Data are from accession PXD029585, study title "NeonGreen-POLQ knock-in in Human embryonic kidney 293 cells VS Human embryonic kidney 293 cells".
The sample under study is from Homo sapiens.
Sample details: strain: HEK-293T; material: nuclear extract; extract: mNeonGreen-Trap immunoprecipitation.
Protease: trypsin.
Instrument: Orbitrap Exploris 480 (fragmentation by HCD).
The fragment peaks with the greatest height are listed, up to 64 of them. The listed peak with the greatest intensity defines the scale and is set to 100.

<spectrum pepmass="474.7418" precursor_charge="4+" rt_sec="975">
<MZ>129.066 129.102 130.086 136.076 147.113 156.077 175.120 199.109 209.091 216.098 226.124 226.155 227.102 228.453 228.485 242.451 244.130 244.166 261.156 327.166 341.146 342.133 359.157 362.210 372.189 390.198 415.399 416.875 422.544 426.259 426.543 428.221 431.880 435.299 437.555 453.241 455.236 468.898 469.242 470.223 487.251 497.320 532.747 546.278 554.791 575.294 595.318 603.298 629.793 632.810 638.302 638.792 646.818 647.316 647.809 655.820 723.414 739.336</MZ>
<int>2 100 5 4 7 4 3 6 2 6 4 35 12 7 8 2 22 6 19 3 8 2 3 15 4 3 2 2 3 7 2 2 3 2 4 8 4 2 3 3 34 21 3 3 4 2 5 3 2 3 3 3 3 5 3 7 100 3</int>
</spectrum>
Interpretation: TNKEEHKLQDSVPENK (99%)
PTMs: none
Elemental formula: C79H130N24O30
Precursor error: -0.2 ppm
Explained intensity: 44%
Taxon: Homo sapiens
Residues the ladder does not order: T1-N2, K3-H6, K7-Q9, D10-S11
Peak annotations: y1 at 147.11 | y2 at 261.16 | y3 at 390.20 | y4 at 487.25 | y4 2+ at 244.13 | b2 at 216.10 | b6 at 739.34 | b9 2+ at 554.79 | b11 2+ at 655.82 | y1-H2O at 129.10 | y1-NH3 at 130.09 | y3-H2O at 372.19 | y4-H2O at 469.24 | y4-NH3 at 470.22 | b3-NH3 at 327.17 | b9-NH3 2+ at 546.28 | b10-H2O 2+ at 603.30 | b11-H2O 2+ at 646.82 | int. PEN at 341.15